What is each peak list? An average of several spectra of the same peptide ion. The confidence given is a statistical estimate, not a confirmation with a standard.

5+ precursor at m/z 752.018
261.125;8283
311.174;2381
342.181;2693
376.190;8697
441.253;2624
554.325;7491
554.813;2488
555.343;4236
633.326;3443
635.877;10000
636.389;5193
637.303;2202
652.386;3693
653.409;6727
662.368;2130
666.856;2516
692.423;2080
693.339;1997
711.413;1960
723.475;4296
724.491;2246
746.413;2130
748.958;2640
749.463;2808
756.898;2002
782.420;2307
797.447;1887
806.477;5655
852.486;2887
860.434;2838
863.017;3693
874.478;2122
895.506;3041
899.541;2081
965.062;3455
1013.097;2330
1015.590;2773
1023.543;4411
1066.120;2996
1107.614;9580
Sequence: APQRIDTLQLDNFLTTGFLDIIPLSRPLEFRR - highly likely, 90%
Chemical formula: C171H275N47O48; Monoisotopic mass: 3755.0523 Da; Intensity explained: 38%; Bond coverage: 11 of 31
Assignments: y10++ 635.877; y11++ 692.423; y12++ 748.958; y13++ 806.477; y14++ 863.017; y16++ 965.062; y17++ 1015.590; y18++ 1066.120; b7 782.420; b8 895.506; b13++ 756.898; int FLD 376.190; y10++ 13C 636.389; y12++ 13C 749.463

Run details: The origin of the sample is Escherichia coli. Spectra were acquired by HCD fragmentation.